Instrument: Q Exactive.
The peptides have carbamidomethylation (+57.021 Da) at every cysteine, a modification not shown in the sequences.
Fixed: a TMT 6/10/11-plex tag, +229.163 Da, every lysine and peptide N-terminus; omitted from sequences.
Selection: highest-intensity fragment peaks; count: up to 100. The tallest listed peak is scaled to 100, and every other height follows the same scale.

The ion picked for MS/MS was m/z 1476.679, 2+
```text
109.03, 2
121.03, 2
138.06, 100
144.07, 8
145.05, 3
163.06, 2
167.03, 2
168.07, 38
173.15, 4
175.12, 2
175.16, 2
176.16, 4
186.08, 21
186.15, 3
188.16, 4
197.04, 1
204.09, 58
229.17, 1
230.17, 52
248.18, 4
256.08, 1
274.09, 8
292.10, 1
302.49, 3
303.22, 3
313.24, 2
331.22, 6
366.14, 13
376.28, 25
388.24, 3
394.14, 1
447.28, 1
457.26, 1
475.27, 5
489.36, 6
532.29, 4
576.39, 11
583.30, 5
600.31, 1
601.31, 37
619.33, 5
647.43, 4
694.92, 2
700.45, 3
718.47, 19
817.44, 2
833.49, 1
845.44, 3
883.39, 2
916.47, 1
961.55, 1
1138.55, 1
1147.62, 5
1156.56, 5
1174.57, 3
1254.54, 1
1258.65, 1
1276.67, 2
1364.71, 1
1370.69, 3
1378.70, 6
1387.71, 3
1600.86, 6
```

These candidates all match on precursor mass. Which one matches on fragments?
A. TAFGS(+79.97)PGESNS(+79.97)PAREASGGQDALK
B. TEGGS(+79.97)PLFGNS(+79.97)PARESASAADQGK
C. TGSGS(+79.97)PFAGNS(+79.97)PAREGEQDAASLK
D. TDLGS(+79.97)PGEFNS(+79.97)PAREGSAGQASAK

(C)

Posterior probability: 0.99
Ion assignments:
* 230.17 = intact tag
* 303.22 = a1
* 331.22 = b1
* 376.28 = y1
* 388.24 = b2
* 447.28 = a3
* 457.26 = b3-H2O
* 475.27 = b3
* 489.36 = y2
* 532.29 = b4
* 576.39 = y3
* 601.31 = b5-H3PO4
* 647.43 = y4
* 700.45 = y5-H2O
* 718.47 = y5
* 833.49 = y6
* 845.44 = b7-H3PO4
* 916.47 = b8-H3PO4
* 961.55 = y7
* 1147.62 = y9
* 1254.54 = b11-H3PO4
* 1258.65 = y10-H2O
* 1276.67 = y10
* 1600.86 = y13